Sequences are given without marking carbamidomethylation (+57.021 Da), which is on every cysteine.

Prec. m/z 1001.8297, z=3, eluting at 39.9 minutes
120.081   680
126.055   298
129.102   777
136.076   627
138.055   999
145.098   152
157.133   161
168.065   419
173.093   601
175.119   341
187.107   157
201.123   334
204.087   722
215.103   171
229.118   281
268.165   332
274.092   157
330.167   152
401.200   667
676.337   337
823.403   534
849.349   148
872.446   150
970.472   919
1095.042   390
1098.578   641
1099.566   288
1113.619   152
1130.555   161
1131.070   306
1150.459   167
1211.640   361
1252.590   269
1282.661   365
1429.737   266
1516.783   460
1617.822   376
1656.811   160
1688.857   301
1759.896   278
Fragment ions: 175.119 -> y1; 676.337 -> y6; 823.403 -> y7; 970.472 -> y8; 1098.578 -> y9; 1211.640 -> y10; 1282.661 -> y11; 1429.737 -> y12; 1516.783 -> y13; 1617.822 -> y14; 1688.857 -> y15; 1759.896 -> y16; 1095.042 -> y21²⁺; 1130.555 -> y22²⁺; 1252.590 -> y24²⁺; 173.093 -> b2; 401.200 -> b4; 268.165 -> b3-H2O; 145.098 -> a2; 187.107 -> internal DV-CO; 201.123 -> internal LD-CO; 215.103 -> internal DV; 229.118 -> internal LD; 120.081 -> imm. F
Top candidate: ATLDVDEAGTEAAAATSFAIKFFSAQTNR, 99%
Molecular formula: C131H203N35O46; Cleavages seen: 17 of 28; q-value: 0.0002; Source protein: Kallistatin (SERPINA4, P29622); Precursor neutral mass: 3002.467 Da

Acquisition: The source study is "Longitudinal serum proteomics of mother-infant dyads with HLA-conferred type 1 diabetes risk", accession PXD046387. The sample under study is from Homo sapiens. The sample: material: serum; clinical group: HLA-conferred type 1 diabetes risk. Proteins were subjected to digestion with trypsin. Spectra were recorded on Q Exactive HF using HCD fragmentation.